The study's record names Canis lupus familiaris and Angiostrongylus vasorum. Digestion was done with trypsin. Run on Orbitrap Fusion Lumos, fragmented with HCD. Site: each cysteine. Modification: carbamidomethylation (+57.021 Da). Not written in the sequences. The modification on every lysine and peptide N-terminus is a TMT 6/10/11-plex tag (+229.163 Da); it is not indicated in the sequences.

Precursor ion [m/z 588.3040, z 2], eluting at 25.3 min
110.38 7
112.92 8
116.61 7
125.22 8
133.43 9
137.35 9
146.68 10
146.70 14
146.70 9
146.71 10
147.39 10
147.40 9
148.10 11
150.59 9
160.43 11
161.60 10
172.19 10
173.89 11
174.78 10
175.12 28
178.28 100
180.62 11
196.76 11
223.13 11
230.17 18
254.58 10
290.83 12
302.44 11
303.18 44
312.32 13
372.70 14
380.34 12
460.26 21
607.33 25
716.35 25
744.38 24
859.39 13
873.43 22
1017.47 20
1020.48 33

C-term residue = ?
R = arginine.

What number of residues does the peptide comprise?
7 amino acid residues.

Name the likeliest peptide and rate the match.
TEFHEQR
Posterior probability: 95%

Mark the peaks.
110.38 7 n/a
112.92 8 n/a
116.61 7 n/a
125.22 8 n/a
133.43 9 n/a
137.35 9 n/a
146.68 10 n/a
146.70 14 n/a
146.70 9 n/a
146.71 10 n/a
147.39 10 n/a
147.40 9 n/a
148.10 11 n/a
150.59 9 n/a
160.43 11 n/a
161.60 10 n/a
172.19 10 n/a
173.89 11 n/a
174.78 10 n/a
175.12 28 y1
178.28 100 n/a
180.62 11 n/a
196.76 11 n/a
223.13 11 n/a
230.17 18 tag ion
254.58 10 n/a
290.83 12 n/a
302.44 11 n/a
303.18 44 y2
312.32 13 n/a
372.70 14 b4 2+
380.34 12 n/a
460.26 21 b2
607.33 25 b3
716.35 25 y5
744.38 24 b4
859.39 13 n/a
873.43 22 b5
1017.47 20 n/a
1020.48 33 n/a